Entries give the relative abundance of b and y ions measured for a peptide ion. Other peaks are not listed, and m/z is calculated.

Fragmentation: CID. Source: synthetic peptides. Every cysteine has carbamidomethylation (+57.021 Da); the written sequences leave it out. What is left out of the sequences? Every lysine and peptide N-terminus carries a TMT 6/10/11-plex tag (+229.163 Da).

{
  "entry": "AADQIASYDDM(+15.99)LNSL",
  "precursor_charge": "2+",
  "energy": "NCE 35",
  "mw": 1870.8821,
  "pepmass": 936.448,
  "Mz": [372.244,446.261,487.271,593.296,615.330,708.323,728.414,799.451,823.350,886.483,986.414,1049.547,1073.446,1144.483,1164.573,1257.567,1279.600,1426.636,1539.720],
  "rel_int": [5,3,8,5,15,8,56,100,36,49,21,59,46,28,21,5,10,15,28],
  "label": ["b2","y4","b3","y5","b4","y6","b5","b6","y7","b7","y8","b8","y9","y10","b9","y11","b10","b11","b12"]
}

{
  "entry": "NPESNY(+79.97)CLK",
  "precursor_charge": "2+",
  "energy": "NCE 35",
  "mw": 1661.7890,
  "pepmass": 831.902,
  "Mz": [344.213,376.276,441.266,446.714,489.360,570.308,611.772,649.390,657.341,660.299,771.383,892.420,1006.463,1014.413,1093.495,1174.444,1222.538,1287.528,1319.590],
  "rel_int": [74,27,3,1,6,31,2,13,11,19,9,11,13,6,35,3,10,18,100],
  "label": ["b1","y1","b2","y4^2","y2","b3","y7^2","y3","b4","y8^2","b5","y4","y5","b6","y6","b7","y7","b8","y8"]
}

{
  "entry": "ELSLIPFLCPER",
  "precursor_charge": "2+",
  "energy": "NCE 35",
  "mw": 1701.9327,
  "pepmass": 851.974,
  "Mz": [359.213,401.214,472.297,559.329,561.245,672.413,674.329,785.497,821.397,882.550,918.450,1029.618,1031.534,1142.702,1144.618,1231.650,1302.733,1344.734,1528.828],
  "rel_int": [15,4,12,21,5,48,3,68,4,1,100,5,23,5,13,25,5,21,5],
  "label": ["b1","y3","b2","b3","y4","b4","y5","b5","y6","b6","y7","b7","y8","b8","y9","y10","b9","y11","b11"]
}

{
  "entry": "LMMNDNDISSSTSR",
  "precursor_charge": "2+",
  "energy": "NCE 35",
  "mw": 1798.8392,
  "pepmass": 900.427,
  "Mz": [343.254,363.199,450.231,474.295,537.263,605.335,624.295,663.783,719.378,729.303,737.379,834.405,852.406,948.448,966.449,1063.475,1081.476,1176.559,1195.519,1263.591,1326.559,1350.623,1437.655,1457.599,1625.735],
  "rel_int": [15,1,4,16,3,10,13,1,13,3,100,77,7,11,61,97,10,19,19,6,22,4,3,29,7],
  "label": ["b1","y3","y4","b2","y5","b3","y6","y12^2","b4","y13^2","y7","b5","y8","b6","y9","b7","y10","b8","y11","b9","y12","b10","b11","y13","b13"]
}

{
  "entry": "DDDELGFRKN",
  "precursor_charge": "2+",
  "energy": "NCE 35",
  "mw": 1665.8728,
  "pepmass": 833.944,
  "Mz": [345.197,460.224,482.301,490.319,546.822,575.251,589.288,604.335,646.420,661.849,704.294,767.917,793.488,817.378,850.510,874.399,963.594,1021.468,1092.636,1177.569,1207.663,1322.690],
  "rel_int": [41,43,9,7,41,74,9,54,7,96,30,100,57,48,11,7,17,4,61,9,30,13],
  "label": ["b1","b2","y6^2","y2","y7^2","b3","b8^2","y8^2","y3","y9^2","b4","b9^2","y4","b5","y5","b6","y6","b7","y7","b8","y8","y9"]
}

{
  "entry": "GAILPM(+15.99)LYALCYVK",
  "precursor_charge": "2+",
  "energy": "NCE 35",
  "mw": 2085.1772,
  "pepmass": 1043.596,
  "Mz": [358.229,376.276,471.313,584.397,798.438,982.559,1502.795],
  "rel_int": [22,11,56,100,11,11,33],
  "label": ["b2","y1","b3","b4","y4","y6","y10"]
}

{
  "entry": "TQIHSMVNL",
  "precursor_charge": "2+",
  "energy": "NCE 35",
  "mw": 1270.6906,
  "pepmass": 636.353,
  "Mz": [246.145,345.213,355.213,398.729,459.276,464.250,476.254,513.784,563.286,570.805,572.361,700.345,709.419,796.451,927.492,1026.560],
  "rel_int": [2,2,5,18,2,28,1,62,6,100,54,3,12,6,6,5],
  "label": ["y2","y3","b4^2","b5^2","b2","b6^2","y4","b7^2","y5","b8^2","b3","y6","b4","b5","b6","b7"]
}